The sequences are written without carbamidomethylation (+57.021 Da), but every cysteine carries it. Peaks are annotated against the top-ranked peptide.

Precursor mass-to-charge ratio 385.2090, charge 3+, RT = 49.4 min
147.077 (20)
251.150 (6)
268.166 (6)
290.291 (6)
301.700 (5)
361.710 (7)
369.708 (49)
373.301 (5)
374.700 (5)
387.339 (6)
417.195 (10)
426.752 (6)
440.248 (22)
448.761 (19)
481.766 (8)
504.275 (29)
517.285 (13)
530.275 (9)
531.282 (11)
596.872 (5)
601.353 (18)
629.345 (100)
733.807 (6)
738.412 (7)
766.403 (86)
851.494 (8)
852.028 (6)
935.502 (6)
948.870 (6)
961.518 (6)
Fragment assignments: 147.08 = y2 | 251.15 = internal HI | 374.70 = b6-18^2+ | 417.20 = b3 | 440.25 = b7^2+ | 504.28 = b8^2+ | 530.28 = b4 | 531.28 = b9-17^2+ | 601.35 = a5 | 629.35 = b5 | 738.41 = a6 | 766.40 = b6
Candidate sequences:
#1 MREIVHIQAG [toss-up]
#2 MREIVHLQAG [toss-up]
Precursor neutral mass: 1152.605 Da

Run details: The digest was prepared with Asp-N. The mass spectrometer used was Orbitrap Exploris 480, with HCD as the fragmentation method.